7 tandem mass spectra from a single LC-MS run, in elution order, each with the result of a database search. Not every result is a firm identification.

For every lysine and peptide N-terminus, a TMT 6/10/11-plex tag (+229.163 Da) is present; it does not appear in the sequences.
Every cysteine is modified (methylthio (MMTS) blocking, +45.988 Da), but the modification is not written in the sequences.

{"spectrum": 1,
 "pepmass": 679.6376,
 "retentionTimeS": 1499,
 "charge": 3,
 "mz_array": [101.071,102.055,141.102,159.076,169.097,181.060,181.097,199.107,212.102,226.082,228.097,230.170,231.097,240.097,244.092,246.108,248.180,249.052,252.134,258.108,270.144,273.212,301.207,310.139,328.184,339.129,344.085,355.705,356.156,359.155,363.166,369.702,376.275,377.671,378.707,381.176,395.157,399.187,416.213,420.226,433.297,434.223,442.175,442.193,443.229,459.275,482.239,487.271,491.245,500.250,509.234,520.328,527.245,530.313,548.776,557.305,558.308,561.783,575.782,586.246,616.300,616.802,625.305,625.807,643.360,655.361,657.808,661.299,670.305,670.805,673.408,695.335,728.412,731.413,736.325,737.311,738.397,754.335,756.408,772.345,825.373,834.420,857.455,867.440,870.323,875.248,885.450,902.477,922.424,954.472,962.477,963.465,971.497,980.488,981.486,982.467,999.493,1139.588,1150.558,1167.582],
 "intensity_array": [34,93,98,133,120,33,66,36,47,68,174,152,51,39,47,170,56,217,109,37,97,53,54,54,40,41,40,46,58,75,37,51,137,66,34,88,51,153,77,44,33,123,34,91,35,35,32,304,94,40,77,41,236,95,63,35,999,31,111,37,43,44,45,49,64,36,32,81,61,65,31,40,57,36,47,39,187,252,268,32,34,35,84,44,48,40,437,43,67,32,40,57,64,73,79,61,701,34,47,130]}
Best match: AGEAPTENPAPATEQSS[+79.9663]A
Match probability: 75%
Competing matches: AGEAPTENPAPATEQS[+79.9663]SA (20%)
Positional isomers that this scan does not fully resolve.
Peak assignments for the first candidate:
immonium Q: 101.071
immonium E: 102.055
int(AP-CO): 141.102
y2-H3PO4: 159.076
int(AP): 169.097
int(PT-H2O): 181.097
int(PT): 199.107
int(NP): 212.102
int(EN-H2O): 226.082
tag ion: 230.170
int(TE): 231.097
int(EQ-H2O): 240.097
int(EN): 244.092
y3-H3PO4: 246.108
int(APT-H2O): 252.134
int(EQ): 258.108
int(APT): 270.144
a1: 273.212
b1: 301.207
y3: 344.085
int(TEQ): 359.155
int(EAPT): 399.187
int(PTEN): 442.193
a3: 459.275
b3: 487.271
int(PATEQ): 527.245
a4: 530.313
b4: 558.308
b5: 655.361
a6: 728.412
b6-H2O: 738.397
b6: 756.408
y8-H3PO4: 772.345
a7: 857.455
b7-H2O: 867.440
y8: 870.323
b7: 885.450
a8: 971.497
b8-H2O: 981.486
b8-NH3: 982.467
b8: 999.493
a10: 1139.588
b10-NH3: 1150.558
b10: 1167.582

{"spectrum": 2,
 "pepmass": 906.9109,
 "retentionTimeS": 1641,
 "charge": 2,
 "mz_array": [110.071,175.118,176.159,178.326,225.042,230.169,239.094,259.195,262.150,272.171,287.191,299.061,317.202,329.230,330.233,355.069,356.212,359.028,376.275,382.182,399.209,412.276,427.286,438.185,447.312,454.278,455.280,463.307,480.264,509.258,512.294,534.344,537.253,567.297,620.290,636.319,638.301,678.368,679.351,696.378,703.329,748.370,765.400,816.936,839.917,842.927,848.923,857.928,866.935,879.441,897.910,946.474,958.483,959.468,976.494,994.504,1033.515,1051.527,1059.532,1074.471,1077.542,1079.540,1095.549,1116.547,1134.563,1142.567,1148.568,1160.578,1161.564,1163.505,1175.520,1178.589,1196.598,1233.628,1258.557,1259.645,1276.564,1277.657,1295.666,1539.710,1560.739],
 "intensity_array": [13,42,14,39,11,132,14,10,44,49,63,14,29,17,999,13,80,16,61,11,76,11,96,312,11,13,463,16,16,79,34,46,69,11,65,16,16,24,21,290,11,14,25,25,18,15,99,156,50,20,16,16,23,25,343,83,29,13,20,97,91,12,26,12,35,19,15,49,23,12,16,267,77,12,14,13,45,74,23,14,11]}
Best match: GCVTTPNS[+79.9663]PSLHSR via the M+2 peak
Match probability: 99%
Calculated mass: 1809.8106 Da
Bond coverage: 9 of 13
Peak assignments:
immonium H: 110.071
y1: 175.118
tag ion: 230.169
a1: 259.195
y2: 262.150
b1: 287.191
y3-NH3: 382.182
y3: 399.209
y4: 512.294
y6-H2O: 678.368
y6-NH3: 679.351
y6: 696.378
y7-H3PO4: 765.400
y8-H3PO4: 879.441
y9-H3PO4: 976.494
y9: 1074.471
y10-H3PO4: 1077.542
y10: 1175.520
y11-H3PO4: 1178.589
y11-H2O: 1258.557
y11: 1276.564
y12-H3PO4: 1277.657

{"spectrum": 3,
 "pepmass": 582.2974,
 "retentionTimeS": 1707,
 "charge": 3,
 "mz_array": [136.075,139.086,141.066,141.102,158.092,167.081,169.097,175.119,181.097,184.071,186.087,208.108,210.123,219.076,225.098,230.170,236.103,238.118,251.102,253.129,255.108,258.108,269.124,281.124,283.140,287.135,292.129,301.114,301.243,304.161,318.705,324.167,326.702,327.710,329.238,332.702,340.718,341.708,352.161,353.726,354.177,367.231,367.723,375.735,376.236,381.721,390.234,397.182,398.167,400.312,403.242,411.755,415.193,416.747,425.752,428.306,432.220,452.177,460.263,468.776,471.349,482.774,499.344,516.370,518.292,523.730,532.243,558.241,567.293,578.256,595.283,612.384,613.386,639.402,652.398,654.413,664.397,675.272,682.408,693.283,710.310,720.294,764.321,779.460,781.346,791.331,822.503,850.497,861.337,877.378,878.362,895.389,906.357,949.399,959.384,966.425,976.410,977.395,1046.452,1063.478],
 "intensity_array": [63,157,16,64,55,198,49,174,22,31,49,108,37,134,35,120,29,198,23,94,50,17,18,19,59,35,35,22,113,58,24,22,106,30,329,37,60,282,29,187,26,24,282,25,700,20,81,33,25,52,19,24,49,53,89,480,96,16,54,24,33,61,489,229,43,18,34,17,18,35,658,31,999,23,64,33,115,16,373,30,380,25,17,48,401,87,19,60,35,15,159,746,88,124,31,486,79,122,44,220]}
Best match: VVANS[-18.0106]PANADYQER
Match probability: 90%
Calculated mass: 1743.8743 Da
Error: -2.3 ppm
Bond coverage: 13 of 13
Peak assignments:
immonium Y: 136.075
int(S[-18.0106]P-CO): 139.086
int(PA-CO): 141.102
y1-NH3: 158.092
int(S[-18.0106]P): 167.081
int(PA): 169.097
y1: 175.119
int(NS[-18.0106]): 184.071
int(AN): 186.087
tag ion: 230.170
int(S[-18.0106]PA): 238.118
int(ANS[-18.0106]): 255.108
int(QE): 258.108
int(NS[-18.0106]P): 281.124
int(PAN): 283.140
y2-NH3: 287.135
int(YQ): 292.129
int(NAD): 301.114
a1: 301.243
y2: 304.161
b1: 329.238
int(ANS[-18.0106]P): 352.161
int(VANS[-18.0106]): 354.177
a2: 400.312
y3-NH3: 415.193
b2: 428.306
y3: 432.220
a3: 471.349
b3: 499.344
y9-NH3(2+): 523.730
y9(2+): 532.243
y10-NH3(2+): 558.241
y4-NH3: 578.256
y4: 595.283
b4: 613.386
a5: 654.413
b5-H2O: 664.397
b5: 682.408
y5-NH3: 693.283
y5: 710.310
y6-NH3: 764.321
b6: 779.460
y6: 781.346
a7: 822.503
b7: 850.497
y7-H2O: 877.378
y7-NH3: 878.362
y7: 895.389
y8-NH3: 949.399
y8: 966.425
y9-NH3: 1046.452
y9: 1063.478

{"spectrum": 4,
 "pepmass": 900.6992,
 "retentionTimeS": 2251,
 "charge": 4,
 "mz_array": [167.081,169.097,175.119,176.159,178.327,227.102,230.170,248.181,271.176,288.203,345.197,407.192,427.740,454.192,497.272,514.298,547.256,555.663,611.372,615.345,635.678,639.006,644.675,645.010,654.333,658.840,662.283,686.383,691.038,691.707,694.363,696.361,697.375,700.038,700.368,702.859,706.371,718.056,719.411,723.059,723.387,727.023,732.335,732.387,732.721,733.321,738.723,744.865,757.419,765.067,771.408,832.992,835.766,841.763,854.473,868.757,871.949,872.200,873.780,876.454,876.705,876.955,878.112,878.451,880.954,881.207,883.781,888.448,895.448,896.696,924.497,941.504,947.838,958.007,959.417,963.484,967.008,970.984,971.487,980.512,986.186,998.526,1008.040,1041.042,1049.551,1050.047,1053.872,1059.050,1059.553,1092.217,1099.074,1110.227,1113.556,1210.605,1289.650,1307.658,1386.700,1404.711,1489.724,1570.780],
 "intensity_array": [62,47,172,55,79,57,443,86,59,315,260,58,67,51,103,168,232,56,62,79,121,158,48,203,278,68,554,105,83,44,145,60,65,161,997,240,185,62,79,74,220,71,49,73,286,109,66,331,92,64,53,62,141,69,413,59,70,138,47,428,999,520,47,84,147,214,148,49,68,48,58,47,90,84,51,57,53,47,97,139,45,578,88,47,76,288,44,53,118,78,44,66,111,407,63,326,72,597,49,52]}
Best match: N[+0.9840]S[+79.9663]DNAPEKGNKSPSPPPDGSPAATPEIR via the M+1 peak
Match probability: 60%
Competing matches: NSDNAPEKGNKSPS[+79.9663]PPPDGSPAATPEIR via the M+2 peak (15%); something unlisted (25%)
Peak assignments for the first candidate:
y1: 175.119
tag ion: 230.170
y2-NH3: 271.176
y2: 288.203
b1: 345.197
int(PPPD): 407.192
y8(2+): 427.740
int(PPDGS): 454.192
y4-NH3: 497.272
y4: 514.298
y5: 615.345
y13(2+): 654.333
y6: 686.383
y14(2+): 702.859
y7: 757.419
y8: 854.473
y9: 941.504
y10-H2O: 980.512
y10: 998.526
y18-H2O(2+): 1008.040
y11: 1113.556
y12: 1210.605
y13-H2O: 1289.650
y13: 1307.658
y14-H2O: 1386.700
y14: 1404.711
y16-H2O: 1570.780

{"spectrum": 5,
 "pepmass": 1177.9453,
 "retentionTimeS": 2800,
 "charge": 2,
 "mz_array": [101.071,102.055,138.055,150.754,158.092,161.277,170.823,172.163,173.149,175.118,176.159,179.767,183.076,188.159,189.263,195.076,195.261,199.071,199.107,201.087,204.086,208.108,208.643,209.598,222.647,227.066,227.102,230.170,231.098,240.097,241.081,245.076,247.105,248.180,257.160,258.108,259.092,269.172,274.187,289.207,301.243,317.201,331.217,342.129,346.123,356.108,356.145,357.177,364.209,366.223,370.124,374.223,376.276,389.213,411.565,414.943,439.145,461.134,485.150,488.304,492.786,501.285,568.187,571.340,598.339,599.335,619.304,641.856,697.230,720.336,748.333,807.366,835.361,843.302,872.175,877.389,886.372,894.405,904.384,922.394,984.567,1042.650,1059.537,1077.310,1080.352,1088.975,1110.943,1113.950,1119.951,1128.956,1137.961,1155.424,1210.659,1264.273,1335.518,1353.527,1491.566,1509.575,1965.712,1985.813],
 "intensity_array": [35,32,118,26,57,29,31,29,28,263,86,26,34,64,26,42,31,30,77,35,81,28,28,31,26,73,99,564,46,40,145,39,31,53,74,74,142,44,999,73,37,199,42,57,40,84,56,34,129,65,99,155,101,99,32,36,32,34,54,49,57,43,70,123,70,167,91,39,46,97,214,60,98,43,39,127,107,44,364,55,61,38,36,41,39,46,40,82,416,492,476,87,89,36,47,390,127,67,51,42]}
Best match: SGPQCSSPT[+79.9663]CQ[+0.9840]EETEDVR
Match probability: 90%
Calculated mass: 2353.8775 Da
Error: -0.6 ppm
Bond coverage: 12 of 17
Peak assignments:
immonium Q: 101.071
immonium E: 102.055
y1-NH3: 158.092
y1: 175.118
tag ion: 230.170
y2-NH3: 257.160
y2: 274.187
a1: 289.207
b1: 317.201
int(TED): 346.123
b2: 374.223
y3: 389.213
a4: 571.340
b4: 599.335
y5: 619.304
a5: 720.336
b5: 748.333
a6: 807.366
b6: 835.361
y7: 877.389
a7: 894.405
b7-H2O: 904.384
b7: 922.394
p-H3PO4(2+): 1128.956
y9: 1155.424
y11-H3PO4: 1335.518
b12-H3PO4: 1509.575

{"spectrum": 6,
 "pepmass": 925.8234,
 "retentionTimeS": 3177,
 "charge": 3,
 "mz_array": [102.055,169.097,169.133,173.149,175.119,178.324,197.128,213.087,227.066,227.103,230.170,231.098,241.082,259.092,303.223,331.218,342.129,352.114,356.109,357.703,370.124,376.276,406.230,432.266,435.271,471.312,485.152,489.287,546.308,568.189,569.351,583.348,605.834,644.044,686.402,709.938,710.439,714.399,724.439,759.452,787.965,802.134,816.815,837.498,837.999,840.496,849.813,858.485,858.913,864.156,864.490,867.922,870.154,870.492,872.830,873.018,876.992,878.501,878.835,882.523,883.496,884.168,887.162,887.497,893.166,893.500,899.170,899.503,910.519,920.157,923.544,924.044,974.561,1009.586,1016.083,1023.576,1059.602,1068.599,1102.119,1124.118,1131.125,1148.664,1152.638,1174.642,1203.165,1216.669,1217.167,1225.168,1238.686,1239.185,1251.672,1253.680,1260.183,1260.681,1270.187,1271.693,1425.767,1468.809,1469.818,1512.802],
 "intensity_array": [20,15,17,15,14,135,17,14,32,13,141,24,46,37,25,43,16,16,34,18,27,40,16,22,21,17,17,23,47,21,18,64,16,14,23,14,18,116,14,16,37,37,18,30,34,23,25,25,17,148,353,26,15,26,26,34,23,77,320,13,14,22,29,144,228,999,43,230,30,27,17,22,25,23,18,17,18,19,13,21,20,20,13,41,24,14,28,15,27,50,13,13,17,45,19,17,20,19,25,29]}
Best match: TTGGPAPVVRPAIAGVATTTS[+79.9663]LRADS
Match probability: 40%
Competing matches: TTGGPAPVVRPAIAGVATT[+79.9663]TSLRADS (25%); TTGGPAPVVRPAIAGVATTT[+79.9663]SLRADS (25%); TTGGPAPVVRPAIAGVAT[+79.9663]TTSLRADS (5%)
Positional isomers that this scan does not fully resolve.
Peak assignments for the first candidate:
tag ion: 230.170
a1: 303.223
b1: 331.218
b2: 432.266
b3: 489.287
b4: 546.308
b10(2+): 583.348
a6: 686.402
b6: 714.399
b14(2+): 759.452
b15(2+): 787.965
b16(2+): 837.498
b16(2+) isotope: 837.999
b17(2+): 873.018
a8: 882.523
p-H3PO4(3+): 893.166
b8: 910.519
p-NH3(3+): 920.157
b18(2+): 923.544
b18(2+) isotope: 924.044
b9: 1009.586
b20-NH3(2+): 1016.083
b10-NH3: 1148.664
y16-H3PO4: 1512.802

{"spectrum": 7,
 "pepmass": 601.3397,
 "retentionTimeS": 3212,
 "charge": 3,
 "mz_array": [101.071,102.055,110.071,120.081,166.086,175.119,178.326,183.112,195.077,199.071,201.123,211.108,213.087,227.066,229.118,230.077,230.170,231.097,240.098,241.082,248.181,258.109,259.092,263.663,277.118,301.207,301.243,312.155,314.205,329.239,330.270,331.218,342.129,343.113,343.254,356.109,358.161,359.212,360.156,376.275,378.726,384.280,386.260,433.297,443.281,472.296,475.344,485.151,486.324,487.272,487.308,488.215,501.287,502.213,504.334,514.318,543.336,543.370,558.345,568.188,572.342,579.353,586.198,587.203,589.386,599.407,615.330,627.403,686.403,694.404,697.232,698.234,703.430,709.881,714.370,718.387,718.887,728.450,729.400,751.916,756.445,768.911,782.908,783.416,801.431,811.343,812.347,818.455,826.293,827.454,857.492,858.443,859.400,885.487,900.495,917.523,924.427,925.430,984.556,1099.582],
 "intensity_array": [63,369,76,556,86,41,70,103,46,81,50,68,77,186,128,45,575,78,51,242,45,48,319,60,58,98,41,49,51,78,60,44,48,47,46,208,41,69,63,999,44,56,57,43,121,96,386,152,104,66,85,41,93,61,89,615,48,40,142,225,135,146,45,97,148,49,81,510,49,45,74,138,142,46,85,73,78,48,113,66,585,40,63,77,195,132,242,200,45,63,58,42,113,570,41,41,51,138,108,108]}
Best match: VNAIEEVN[+0.9840]NNVK
Match probability: 99%
Calculated mass: 1800.9987 Da
Error: -0.8 ppm
Bond coverage: 11 of 11
Peak assignments:
immonium E: 102.055
tag ion: 230.170
a1: 301.243
b1: 329.239
int(EEV): 358.161
y1: 376.275
b2: 443.281
y2: 475.344
a3: 486.324
b3: 514.318
y3: 589.386
a4: 599.407
b4: 627.403
y4-NH3: 686.403
y4: 703.430
a5: 728.450
b5: 756.445
y5-NH3: 801.431
y5: 818.455
a6: 857.492
b6: 885.487
y6-NH3: 900.495
y6: 917.523
b7: 984.556
b8: 1099.582

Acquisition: Sample source (organism): Mus musculus. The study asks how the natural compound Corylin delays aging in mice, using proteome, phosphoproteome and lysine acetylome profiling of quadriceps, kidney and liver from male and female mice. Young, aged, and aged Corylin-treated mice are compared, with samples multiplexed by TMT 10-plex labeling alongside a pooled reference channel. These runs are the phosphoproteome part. Conditions of this sample: strain: C57BL/6J; material: quadriceps muscle; extract: TiO2 phosphopeptide enrichment (acetyl-lysine flow-through); sex: female; mixed groups: young, aged, aged + Corylin, pooled reference. enzyme=trypsin. The instrument was Orbitrap Fusion Lumos.